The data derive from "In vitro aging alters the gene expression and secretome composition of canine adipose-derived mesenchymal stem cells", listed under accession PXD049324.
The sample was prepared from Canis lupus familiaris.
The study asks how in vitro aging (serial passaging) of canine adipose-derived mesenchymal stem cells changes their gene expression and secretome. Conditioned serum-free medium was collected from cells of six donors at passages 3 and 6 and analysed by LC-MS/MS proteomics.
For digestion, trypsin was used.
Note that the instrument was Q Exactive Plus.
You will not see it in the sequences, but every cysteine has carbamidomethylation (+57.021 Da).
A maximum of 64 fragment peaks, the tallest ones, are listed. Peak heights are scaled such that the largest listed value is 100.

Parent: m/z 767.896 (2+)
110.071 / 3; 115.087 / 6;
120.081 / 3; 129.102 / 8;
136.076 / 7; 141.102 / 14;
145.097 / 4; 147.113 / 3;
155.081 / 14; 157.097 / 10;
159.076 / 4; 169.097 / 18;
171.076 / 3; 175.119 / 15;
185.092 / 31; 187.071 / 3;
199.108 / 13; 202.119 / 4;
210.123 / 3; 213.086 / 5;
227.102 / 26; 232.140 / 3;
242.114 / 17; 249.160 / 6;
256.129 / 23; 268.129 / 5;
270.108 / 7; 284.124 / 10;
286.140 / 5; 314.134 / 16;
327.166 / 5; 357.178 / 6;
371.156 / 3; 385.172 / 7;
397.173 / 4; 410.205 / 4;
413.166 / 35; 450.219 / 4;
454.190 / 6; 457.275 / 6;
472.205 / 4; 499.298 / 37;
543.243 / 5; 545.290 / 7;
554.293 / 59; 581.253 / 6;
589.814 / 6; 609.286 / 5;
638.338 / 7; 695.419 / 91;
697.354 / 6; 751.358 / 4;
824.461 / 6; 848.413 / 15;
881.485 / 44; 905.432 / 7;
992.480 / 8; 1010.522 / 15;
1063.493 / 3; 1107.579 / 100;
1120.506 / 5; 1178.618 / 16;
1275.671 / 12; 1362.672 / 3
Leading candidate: ATSPAPEGEPVPQVR
Est. probability: 0.99
Mods: none; Formula: C66H107N19O23; Matched intensity: 80%; Source protein: Apoptosis-inducing factor 1, mitochondrial (AIFM1, A0A8P0SMS5); Protein positions: 113-127; Protein's organism: Canis lupus; Measured neutral mass: 1533.777 Da
Annotation:
110.071 / 3 [none]; 115.087 / 6 [none];
120.081 / 3 [none]; 129.102 / 8 [none];
136.076 / 7 [none]; 141.102 / 14 [int PA-CO];
145.097 / 4 [a2+]; 147.113 / 3 [none];
155.081 / 14 [b2-H2O+]; 157.097 / 10 [int SP-CO];
159.076 / 4 [int EG-CO]; 169.097 / 18 [int PA];
171.076 / 3 [none]; 175.119 / 15 [y1+];
185.092 / 31 [int SP]; 187.071 / 3 [int EG];
199.108 / 13 [int PE-CO]; 202.119 / 4 [none];
210.123 / 3 [none]; 213.086 / 5 [none];
227.102 / 26 [int PE]; 232.140 / 3 [none];
242.114 / 17 [b3-H2O+]; 249.160 / 6 [none];
256.129 / 23 [int SPA]; 268.129 / 5 [int TSP-H2O];
270.108 / 7 [none]; 284.124 / 10 [int PEG];
286.140 / 5 [int TSP]; 314.134 / 16 [none];
327.166 / 5 [none]; 357.178 / 6 [b4+];
371.156 / 3 [none]; 385.172 / 7 [none];
397.173 / 4 [none]; 410.205 / 4 [b5-H2O+];
413.166 / 35 [int PEGE]; 450.219 / 4 [none];
454.190 / 6 [none]; 457.275 / 6 [none];
472.205 / 4 [none]; 499.298 / 37 [y4+];
543.243 / 5 [none]; 545.290 / 7 [y10-H2O++];
554.293 / 59 [y10++]; 581.253 / 6 [int PAPEGE];
589.814 / 6 [y11++]; 609.286 / 5 [int PEGEPV];
638.338 / 7 [y12++]; 695.419 / 91 [y6+];
697.354 / 6 [none]; 751.358 / 4 [none];
824.461 / 6 [y7+]; 848.413 / 15 [none];
881.485 / 44 [y8+]; 905.432 / 7 [none];
992.480 / 8 [none]; 1010.522 / 15 [y9+];
1063.493 / 3 [none]; 1107.579 / 100 [y10+];
1120.506 / 5 [none]; 1178.618 / 16 [y11+];
1275.671 / 12 [y12+]; 1362.672 / 3 [none]